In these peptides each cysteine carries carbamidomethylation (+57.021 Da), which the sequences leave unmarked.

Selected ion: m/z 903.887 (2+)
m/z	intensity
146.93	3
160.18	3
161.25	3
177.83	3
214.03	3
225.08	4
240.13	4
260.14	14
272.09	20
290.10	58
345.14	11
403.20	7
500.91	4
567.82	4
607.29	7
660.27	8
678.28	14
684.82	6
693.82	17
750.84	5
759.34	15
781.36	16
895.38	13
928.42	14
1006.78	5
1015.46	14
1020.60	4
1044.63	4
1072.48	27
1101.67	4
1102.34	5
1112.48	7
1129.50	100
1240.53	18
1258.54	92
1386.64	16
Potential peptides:
* SSDMKEGGSFSSGFGNGR	confident, 99%
PTMs: none
Molecular formula: C73H111N23O29S
Calculated monoisotopic mass: 1805.7639 Da
Intensity explained: 87%
Bonds covered: 10 of 17
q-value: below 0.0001
Source protein: SusC-like TonB-dependent receptor (Fjoh_0736, A5FLZ8)
Taxon: Flavobacterium johnsoniae
Precursor neutral mass: 1805.759 Da
Explained peaks: 1129.50 -> y12; 1258.54 -> y13; 290.10 -> b3; 1072.48 -> y11; 272.09 -> b3-H2O; 1240.53 -> y13-H2O; 693.82 -> y14++; 781.36 -> y8; 1386.64 -> y14; 759.34 -> y15++; 678.28 -> b6; 1015.46 -> y10; 928.42 -> y9; 260.14 -> int(MK); 895.38 -> precursor-NH3++; 660.27 -> b6-H2O; 1112.48 -> y12-NH3; 607.29 -> y6; 403.20 -> y4; 684.82 -> y14-H2O++

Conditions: organism=Flavobacterium johnsoniae UW101. Recorded for this sample: strain: UW101; extract: SDS-PAGE gel bands, trypsin digest. Digestion enzyme: trypsin. Instrument: Orbitrap Fusion Lumos.